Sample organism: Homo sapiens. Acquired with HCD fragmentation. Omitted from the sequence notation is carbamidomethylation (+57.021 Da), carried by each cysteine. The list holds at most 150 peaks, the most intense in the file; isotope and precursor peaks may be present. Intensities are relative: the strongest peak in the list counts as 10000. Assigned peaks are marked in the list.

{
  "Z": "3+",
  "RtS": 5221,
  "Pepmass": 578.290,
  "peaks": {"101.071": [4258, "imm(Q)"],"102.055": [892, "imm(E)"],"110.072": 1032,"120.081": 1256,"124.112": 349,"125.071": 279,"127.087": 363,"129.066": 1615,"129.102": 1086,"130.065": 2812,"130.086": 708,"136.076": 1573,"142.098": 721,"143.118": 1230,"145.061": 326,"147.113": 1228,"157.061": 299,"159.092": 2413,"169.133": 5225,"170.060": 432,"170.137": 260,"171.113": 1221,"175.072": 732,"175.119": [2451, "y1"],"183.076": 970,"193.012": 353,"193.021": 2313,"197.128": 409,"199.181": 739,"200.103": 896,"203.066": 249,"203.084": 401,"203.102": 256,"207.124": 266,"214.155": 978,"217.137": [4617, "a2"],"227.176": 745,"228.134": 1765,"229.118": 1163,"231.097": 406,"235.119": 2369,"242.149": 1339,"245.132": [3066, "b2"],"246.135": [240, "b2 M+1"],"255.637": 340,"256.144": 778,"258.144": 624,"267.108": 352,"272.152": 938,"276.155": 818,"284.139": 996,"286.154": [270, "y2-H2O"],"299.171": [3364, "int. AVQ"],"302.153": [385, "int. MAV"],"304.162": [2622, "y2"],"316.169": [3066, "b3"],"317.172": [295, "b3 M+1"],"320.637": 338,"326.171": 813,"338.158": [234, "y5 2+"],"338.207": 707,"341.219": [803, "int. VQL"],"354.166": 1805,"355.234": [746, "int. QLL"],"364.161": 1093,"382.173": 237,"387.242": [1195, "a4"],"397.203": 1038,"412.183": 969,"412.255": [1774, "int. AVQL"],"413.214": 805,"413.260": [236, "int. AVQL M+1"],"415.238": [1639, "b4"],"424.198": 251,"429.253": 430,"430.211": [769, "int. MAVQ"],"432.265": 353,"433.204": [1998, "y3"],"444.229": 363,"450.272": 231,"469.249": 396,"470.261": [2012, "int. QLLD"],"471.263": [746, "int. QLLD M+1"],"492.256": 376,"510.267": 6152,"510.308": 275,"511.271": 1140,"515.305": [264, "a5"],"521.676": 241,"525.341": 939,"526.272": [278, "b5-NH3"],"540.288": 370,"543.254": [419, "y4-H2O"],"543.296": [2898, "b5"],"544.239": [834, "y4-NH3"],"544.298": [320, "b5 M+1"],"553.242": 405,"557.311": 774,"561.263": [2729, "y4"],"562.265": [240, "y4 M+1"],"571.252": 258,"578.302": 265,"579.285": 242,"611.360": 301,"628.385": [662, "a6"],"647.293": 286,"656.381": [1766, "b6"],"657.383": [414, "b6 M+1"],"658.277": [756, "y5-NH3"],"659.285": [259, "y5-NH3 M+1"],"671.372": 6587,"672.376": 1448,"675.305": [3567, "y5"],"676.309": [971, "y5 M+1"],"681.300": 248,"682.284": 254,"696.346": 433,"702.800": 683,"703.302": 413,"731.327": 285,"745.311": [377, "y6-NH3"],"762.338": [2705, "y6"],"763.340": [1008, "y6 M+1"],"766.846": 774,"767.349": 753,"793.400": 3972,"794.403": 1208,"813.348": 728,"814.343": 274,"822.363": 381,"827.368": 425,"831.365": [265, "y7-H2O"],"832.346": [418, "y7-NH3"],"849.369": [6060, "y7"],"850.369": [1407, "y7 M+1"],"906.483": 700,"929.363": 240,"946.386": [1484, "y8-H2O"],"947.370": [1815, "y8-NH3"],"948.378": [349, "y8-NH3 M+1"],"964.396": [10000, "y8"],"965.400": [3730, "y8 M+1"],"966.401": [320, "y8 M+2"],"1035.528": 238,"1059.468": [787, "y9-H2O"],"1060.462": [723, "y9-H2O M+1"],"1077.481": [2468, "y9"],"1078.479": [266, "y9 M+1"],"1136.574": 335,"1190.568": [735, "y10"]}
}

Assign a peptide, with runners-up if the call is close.
1) LMAVQLLDSSNQEER [0.99]

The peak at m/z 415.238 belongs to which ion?
Assignment for m/z 415.238: b4, i.e. the first 4 residues (LMAV), charge 1+.

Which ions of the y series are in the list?
y1, y2, y3, y4, y5, y6, y7, y8, y9 and y10.

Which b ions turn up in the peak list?
b2, b3, b4, b5 and b6.

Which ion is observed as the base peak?
m/z 964.396 is assigned as y8, that is, the last 8 residues (DSSNQEER), charge 1+.